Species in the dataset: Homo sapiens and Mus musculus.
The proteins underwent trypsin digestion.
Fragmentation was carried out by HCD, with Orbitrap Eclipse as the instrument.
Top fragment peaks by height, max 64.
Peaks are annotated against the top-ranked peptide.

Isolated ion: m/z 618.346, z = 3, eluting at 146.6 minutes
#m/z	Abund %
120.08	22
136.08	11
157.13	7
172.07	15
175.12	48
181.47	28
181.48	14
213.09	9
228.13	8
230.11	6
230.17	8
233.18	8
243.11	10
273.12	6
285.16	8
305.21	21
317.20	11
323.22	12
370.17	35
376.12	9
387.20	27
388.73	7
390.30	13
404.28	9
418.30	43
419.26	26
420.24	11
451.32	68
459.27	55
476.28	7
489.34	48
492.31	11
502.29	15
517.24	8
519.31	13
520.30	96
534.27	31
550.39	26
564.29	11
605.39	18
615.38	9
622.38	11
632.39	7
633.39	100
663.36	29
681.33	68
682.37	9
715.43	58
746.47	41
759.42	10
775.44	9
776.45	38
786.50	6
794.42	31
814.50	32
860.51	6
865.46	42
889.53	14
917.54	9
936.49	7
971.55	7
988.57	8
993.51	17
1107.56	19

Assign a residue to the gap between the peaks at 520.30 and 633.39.
Measured gap 113.09 versus residue mass 113.08: a match to leucine or isoleucine (L/I).

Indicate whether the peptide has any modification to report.
Yes, record a TMTpro tag on the N-terminus.

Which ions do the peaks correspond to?
175.12 [y1] | 387.20 [y3] | 534.27 [y4] | 681.33 [y5] | 794.42 [y6] | 865.46 [y7] | 936.49 [y8] | 993.51 [y9] | 1107.56 [y10] | 419.26 [b1] | 520.30 [b2] | 633.39 [b3] | 746.47 [b4] | 860.51 [b5] | 917.54 [b6] | 988.57 [b7] | 273.12 [y2-NH3] | 370.17 [y3-NH3] | 517.24 [y4-NH3] | 502.29 [b2-H2O] | 615.38 [b3-H2O] | 971.55 [b7-NH3] | 492.31 [a2] | 605.39 [a3] | 172.07 [NG internal] | 213.09 [PD internal] | 228.13 [LN internal] | 243.11 [NGA internal] | 285.16 [LNG internal] | 120.08 [F immonium] | 305.21 [intact tag]

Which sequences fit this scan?
1) [TMTpro]-NTLLNGAAIFFPDR [very strong]
Likely co-fragmented peptide: [TMTpro]-GSDVIIMLVGNK[TMTpro] (3+, m/z 618.71): 451.32 [y1] | 564.29 [b3] | 622.38 [y3] | 663.36 [b4] | 776.45 [b5] | 889.53 [b6]